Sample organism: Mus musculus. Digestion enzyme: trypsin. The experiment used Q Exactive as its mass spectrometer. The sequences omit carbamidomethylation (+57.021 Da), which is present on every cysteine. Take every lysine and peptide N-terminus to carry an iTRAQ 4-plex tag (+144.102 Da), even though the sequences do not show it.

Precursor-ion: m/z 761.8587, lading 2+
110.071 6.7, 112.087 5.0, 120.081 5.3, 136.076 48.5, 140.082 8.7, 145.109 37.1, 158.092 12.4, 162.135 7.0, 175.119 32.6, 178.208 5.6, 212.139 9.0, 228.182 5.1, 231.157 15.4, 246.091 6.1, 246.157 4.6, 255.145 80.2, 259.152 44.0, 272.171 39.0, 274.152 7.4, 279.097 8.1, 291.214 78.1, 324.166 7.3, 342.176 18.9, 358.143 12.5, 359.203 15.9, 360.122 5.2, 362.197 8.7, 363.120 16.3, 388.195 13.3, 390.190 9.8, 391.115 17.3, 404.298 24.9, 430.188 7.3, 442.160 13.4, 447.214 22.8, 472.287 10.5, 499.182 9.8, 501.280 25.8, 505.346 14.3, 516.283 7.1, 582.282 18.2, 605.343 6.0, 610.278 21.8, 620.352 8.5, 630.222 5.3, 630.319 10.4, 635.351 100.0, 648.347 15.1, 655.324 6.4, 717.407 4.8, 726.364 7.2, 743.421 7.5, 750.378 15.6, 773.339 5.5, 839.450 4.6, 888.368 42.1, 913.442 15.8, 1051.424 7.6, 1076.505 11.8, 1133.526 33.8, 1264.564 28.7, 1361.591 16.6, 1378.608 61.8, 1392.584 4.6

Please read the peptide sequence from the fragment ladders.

Precursor record: m/z 761.8587 | charge 2+ | neutral mass 1521.703 Da.

y series from the C-terminal end, starting value H2O + H+ (19.018):
y1 175.119: +156.101 = R
y2 272.171: +97.052 = P
y3 359.203: +87.032 = S
y4 472.287: +113.084 = L/I
y5 635.351: +163.064 = Y
y6 750.378: +115.027 = D
y7 913.442: +163.064 = Y
y8 1076.505: +163.063 = Y
y9 1133.526: +57.021 = G
y10 1264.564: +131.038 = M
What is left from the last y ion to MH+: 258.15 = N with the terminal +144.10

b ions read from the N-terminal end; the starting point is a proton (1.007):
b1 259.152: +258.145 = N with the terminal +144.10
b2 390.190: +131.038 = M
b3 447.214: +57.024 = G
b4 610.278: +163.064 = Y
b5 773.339: +163.061 = Y
b6 888.368: +115.029 = D
b7 1051.424: +163.056 = Y

Match: NMGYYDYISPR, calculated mass 1521.704 Da. Note that the steps do not separate L from I.

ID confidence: confident
Annotated peaks: y1 at 175.119 | y2 at 272.171 | y3 at 359.203 | y4 at 472.287 | y5 at 635.351 | y6 at 750.378 | y7 at 913.442 | y8 at 1076.505 | y9 at 1133.526 | y10 at 1264.564 | b1 at 259.152 | b2 at 390.190 | b3 at 447.214 | b4 at 610.278 | b5 at 773.339 | b6 at 888.368 | b7 at 1051.424 | y1-NH3 at 158.092 | y2-NH3 at 255.145 | y3-NH3 at 342.176 | b3-NH3 at 430.188 | a1 at 231.157 | a2 at 362.197 | a4 at 582.282 | internal-YD at 279.097 | internal-YYD at 442.160 | internal-GYYD at 499.182 | Imm-R-NH3 at 112.087 | Imm-Y at 136.076 | intact tag at 145.109